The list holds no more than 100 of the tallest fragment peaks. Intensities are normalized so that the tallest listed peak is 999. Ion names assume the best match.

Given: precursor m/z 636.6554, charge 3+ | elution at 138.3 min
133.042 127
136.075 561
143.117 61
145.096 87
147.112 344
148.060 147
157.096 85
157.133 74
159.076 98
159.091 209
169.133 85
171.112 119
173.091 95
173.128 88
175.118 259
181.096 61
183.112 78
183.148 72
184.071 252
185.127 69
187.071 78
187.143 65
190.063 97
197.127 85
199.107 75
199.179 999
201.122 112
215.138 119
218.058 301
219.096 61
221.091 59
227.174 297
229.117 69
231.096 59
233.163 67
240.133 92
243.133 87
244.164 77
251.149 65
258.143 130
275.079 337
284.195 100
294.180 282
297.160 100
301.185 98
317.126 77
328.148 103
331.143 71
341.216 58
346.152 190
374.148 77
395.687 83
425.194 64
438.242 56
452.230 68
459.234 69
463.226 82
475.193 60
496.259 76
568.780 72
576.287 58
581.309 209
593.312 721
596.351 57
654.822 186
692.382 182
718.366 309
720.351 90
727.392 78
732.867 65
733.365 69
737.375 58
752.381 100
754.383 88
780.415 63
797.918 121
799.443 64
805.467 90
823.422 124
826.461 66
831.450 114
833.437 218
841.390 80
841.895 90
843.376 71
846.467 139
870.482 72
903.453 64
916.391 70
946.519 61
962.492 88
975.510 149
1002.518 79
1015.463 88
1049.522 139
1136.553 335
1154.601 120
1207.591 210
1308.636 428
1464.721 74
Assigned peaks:
y1	147.112
y2	294.180
y3++	197.127
y5	581.309
y6	718.366
y7	831.450
y8	962.492
y9	1049.522
y10	1136.553
y10++	568.780
y11	1207.591
y12	1308.636
y12++	654.822
y14	1464.721
y14++	732.867
y16++	841.390
b2	227.174
b3	284.195
b8-H2O	754.383
a2	199.179
int(GVT-H2O)	240.133
int(GVT)	258.143
int(GC[+57.0215]G)	275.079
int(C[+57.0215]GV)	317.126
int(LGC[+57.0215])	331.143
int(GC[+57.0215]GV)	374.148
int(HGMV)	425.194
imm(C(cam))	133.042
y14++ iso1	733.365
y16++ iso1	841.895
First choice: ILGC[+57.0215]GVTASSMLHGMVFK [0.99]
PTMs: carbamidomethylation on C4
Chemical formula: C83H138N22O23S3
Calculated monoisotopic mass: 1906.9467 Da
Precursor mass error: -1.2 ppm
Backbone bonds with an ion: 14 of 17
Protein match: T-complex protein 1 subunit theta (CCT8, A0A671WRU4)
Species: Sparus aurata
Order taken from the database: G5-V6, G14-M15
Likely also present: IKLEGYELPTELPDHLVPPSHR (4+), giving y1 175.118, y4 496.259, y5 593.312, y6 692.382, y7 805.467, b7 833.437, b8 946.519, y10 1154.601

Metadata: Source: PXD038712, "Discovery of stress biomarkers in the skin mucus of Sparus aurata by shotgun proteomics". Taxon: Sparus aurata. Experimental condition: material: skin mucus; treatment: hypoxia. The sample was digested using trypsin. Instrument for these spectra: Q Exactive.